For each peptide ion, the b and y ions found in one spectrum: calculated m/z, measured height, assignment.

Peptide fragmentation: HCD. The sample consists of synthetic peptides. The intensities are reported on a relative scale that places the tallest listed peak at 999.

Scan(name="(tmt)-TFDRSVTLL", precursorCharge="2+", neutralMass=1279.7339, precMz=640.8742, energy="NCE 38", mz=[132.102, 245.186, 331.218, 346.234, 375.211, 418.727, 468.261, 478.286, 518.785, 575.327, 593.313, 688.435, 749.414, 836.446, 935.515, 950.531, 1036.562], RelativeIntensity=[170, 440, 330, 60, 579, 290, 240, 190, 749, 749, 999, 769, 30, 40, 60, 210, 100], assignment=["y1", "y2", "b1", "y3", "b4²⁺", "b5²⁺", "b6²⁺", "b2", "b7²⁺", "b8²⁺", "b3", "y6", "b4", "b5", "b6", "y8", "b7"])

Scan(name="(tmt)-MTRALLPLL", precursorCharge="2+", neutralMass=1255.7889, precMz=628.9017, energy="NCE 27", mz=[132.102, 245.186, 342.239, 345.202, 361.211, 401.744, 455.323, 458.286, 506.812, 563.354, 618.359, 689.397, 802.481, 896.593, 915.565, 1125.702], RelativeIntensity=[30, 50, 869, 40, 80, 80, 50, 470, 330, 999, 20, 10, 40, 30, 240, 10], assignment=["y1", "y2", "y3", "b4²⁺", "b1", "b5²⁺", "y4", "b6²⁺", "b7²⁺", "b8²⁺", "b3", "b4", "b5", "y8", "b6", "b8"])

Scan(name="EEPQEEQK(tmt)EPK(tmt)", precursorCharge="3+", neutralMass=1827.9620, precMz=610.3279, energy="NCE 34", mz=[237.168, 259.092, 376.276, 473.328, 480.318, 484.204, 544.347, 602.371, 608.869, 673.390, 737.419, 785.946], RelativeIntensity=[54, 108, 108, 999, 270, 135, 324, 189, 540, 972, 243, 999], assignment=["y2²⁺", "b2", "y1", "y2", "y4²⁺", "b4", "y5²⁺", "y3", "y6²⁺", "y7²⁺", "y8²⁺", "y9²⁺"])

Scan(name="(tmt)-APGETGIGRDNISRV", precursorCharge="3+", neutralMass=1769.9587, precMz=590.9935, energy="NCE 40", mz=[118.086, 274.187, 301.207, 361.219, 455.282, 474.303, 534.804, 543.804, 584.324, 588.346, 592.317, 594.328, 649.339, 685.372, 687.360, 703.373, 705.881, 735.887, 742.393, 749.397, 855.477], RelativeIntensity=[62, 31, 999, 125, 312, 94, 94, 125, 624, 375, 281, 312, 375, 125, 187, 156, 125, 500, 468, 187, 62], assignment=["y1", "y2", "b1", "y3", "b3", "y4", "b9²⁺", "y10²⁺", "b4", "y5", "b10²⁺", "y11²⁺", "b11²⁺", "b5", "y13²⁺", "y6", "b12²⁺", "y14²⁺", "b6", "b13²⁺", "b7"])

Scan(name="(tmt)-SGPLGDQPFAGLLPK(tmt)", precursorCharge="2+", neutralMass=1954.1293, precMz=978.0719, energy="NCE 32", mz=[317.202, 374.224, 376.276, 473.328, 584.361, 586.413, 641.382, 699.497, 756.409, 756.518, 791.464, 819.974, 827.555, 884.468, 974.624, 981.520, 1071.676, 1128.589, 1199.735, 1256.647, 1314.762, 1369.731, 1371.783, 1482.815, 1581.920, 1638.942], RelativeIntensity=[60, 50, 60, 999, 90, 150, 40, 30, 440, 60, 10, 20, 50, 270, 20, 10, 160, 50, 120, 70, 10, 150, 50, 230, 10, 20], assignment=["b1", "b2", "y1", "y2", "b4", "y3", "b5", "y4", "b6", "y5", "y13²⁺", "y14²⁺", "y6", "b7", "y7", "b8", "y8", "b9", "y9", "b11", "y10", "b12", "y11", "b13", "y13", "y14"])

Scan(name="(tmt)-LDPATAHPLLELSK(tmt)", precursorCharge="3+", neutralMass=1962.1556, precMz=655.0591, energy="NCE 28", mz=[376.276, 458.281, 463.308, 468.261, 514.831, 516.787, 573.329, 576.392, 629.871, 694.393, 705.434, 750.935, 753.448, 798.456, 818.518, 935.515, 1028.655], RelativeIntensity=[143, 571, 714, 999, 999, 143, 714, 571, 571, 714, 714, 285, 428, 714, 571, 714, 714], assignment=["y1", "b2", "y2", "b7²⁺", "y7²⁺", "b8²⁺", "b9²⁺", "y3", "b10²⁺", "b11²⁺", "y4", "b12²⁺", "y12²⁺", "b6", "y5", "b7", "y7"])

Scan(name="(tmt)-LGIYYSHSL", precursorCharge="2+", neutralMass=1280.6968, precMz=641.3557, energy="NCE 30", mz=[110.071, 132.102, 219.134, 343.254, 356.193, 443.225, 513.360, 532.292, 575.808, 606.288, 676.423, 839.486, 926.518, 1063.577], RelativeIntensity=[849, 20, 60, 110, 250, 100, 100, 490, 879, 40, 300, 420, 999, 40], assignment=["immonium H", "y1", "y2", "b1", "y3", "y4", "b3", "b7²⁺", "b8²⁺", "y5", "b4", "b5", "b6", "b7"])

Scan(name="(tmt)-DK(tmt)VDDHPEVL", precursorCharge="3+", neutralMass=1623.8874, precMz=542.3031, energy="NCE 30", mz=[231.170, 457.266, 458.779, 516.292, 584.822, 697.869], RelativeIntensity=[40, 148, 162, 540, 999, 81], assignment=["y2", "y4", "b4²⁺", "b5²⁺", "b6²⁺", "b8²⁺"])

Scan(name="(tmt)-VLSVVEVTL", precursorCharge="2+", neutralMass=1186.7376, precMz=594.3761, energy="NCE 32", mz=[132.102, 233.150, 329.239, 332.218, 442.323, 529.355, 628.423, 727.492, 856.534, 955.603], RelativeIntensity=[60, 420, 40, 10, 40, 110, 480, 450, 999, 210], assignment=["y1", "y2", "b1", "y3", "b2", "b3", "b4", "b5", "b6", "b7"])

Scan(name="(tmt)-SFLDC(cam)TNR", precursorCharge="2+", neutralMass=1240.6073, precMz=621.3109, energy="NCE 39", mz=[175.119, 289.162, 317.202, 390.210, 464.271, 550.240, 577.355, 665.267, 692.382, 778.351, 852.412, 925.420, 953.460], RelativeIntensity=[579, 90, 330, 60, 390, 879, 310, 130, 999, 90, 150, 120, 50], assignment=["y1", "y2", "b1", "y3", "b2", "y4", "b3", "y5", "b4", "y6", "b5", "y7", "b6"])

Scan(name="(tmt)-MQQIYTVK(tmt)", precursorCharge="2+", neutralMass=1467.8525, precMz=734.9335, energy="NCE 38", mz=[361.211, 376.276, 475.344, 489.269, 576.392, 617.328, 730.412, 739.455, 852.539, 893.475, 980.598, 994.523, 1093.591, 1108.656], RelativeIntensity=[749, 969, 390, 639, 559, 999, 689, 779, 290, 340, 170, 260, 120, 150], assignment=["b1", "y1", "y2", "b2", "y3", "b3", "b4", "y4", "y5", "b5", "y6", "b6", "b7", "y7"])

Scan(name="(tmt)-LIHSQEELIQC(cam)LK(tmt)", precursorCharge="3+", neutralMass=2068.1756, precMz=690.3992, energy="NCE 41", mz=[297.202, 340.718, 343.254, 376.276, 404.748, 456.338, 469.269, 489.360, 533.790, 590.332, 593.397, 649.390, 680.429, 777.449, 808.488, 890.533, 937.530, 1003.617, 1066.573, 1132.660, 1179.657], RelativeIntensity=[390, 310, 440, 769, 500, 829, 919, 470, 999, 120, 509, 519, 240, 340, 70, 130, 80, 30, 120, 10, 40], assignment=["b3²⁺", "b4²⁺", "b1", "y1", "b5²⁺", "b2", "b6²⁺", "y2", "b7²⁺", "b8²⁺", "b3", "y3", "b4", "y4", "b5", "y5", "b6", "y6", "b7", "y7", "b8"])